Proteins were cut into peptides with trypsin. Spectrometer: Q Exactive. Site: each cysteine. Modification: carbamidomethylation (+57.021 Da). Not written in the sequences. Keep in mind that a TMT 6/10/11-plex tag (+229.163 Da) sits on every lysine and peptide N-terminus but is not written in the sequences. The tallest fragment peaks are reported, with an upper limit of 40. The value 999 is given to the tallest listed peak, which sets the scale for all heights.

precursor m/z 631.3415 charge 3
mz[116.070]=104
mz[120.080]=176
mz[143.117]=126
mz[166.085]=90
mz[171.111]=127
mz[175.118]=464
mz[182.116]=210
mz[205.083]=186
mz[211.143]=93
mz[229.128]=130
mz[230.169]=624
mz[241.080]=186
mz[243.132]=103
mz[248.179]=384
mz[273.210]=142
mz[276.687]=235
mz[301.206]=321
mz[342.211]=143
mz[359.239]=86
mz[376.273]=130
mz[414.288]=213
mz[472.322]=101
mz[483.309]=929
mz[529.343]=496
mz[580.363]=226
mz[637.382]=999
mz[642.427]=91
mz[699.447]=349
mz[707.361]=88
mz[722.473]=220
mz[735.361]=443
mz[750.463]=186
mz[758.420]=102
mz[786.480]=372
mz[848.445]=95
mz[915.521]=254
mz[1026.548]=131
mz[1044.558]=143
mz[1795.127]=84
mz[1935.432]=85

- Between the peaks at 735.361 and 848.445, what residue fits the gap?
  The observed gap, 113.084, agrees with the residue mass of leucine or isoleucine (L/I), 113.084.

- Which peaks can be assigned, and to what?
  {"y1 +R": 175.118, "y3 +LA": 359.239, "y4 +L": 472.322, "y5 +G": 529.343, "y6 +L": 642.427, "y7 +G": 699.447, "y8 +S": 786.480, "y9 +E": 915.521, "y10 +E": 1044.558, "b1 +A": 301.206, "b2 +L": 414.288, "b5 +S(+79.97)PG": 735.361, "b6 +L": 848.445, "y2-NH3": 229.128, "y3-NH3": 342.211, "y10-H2O": 1026.548, "b3-H3PO4": 483.309, "b4-H3PO4": 580.363, "b5-H3PO4": 637.382, "b6-H3PO4": 750.463, "a1": 273.210, "a5": 707.361, "internal GL-CO": 143.117, "internal GL": 171.111, "internal LE": 243.132, "cleaved tag": 230.169}

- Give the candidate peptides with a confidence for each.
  {"ALS(+79.97)PGLEESGLGLLAR": 0.99}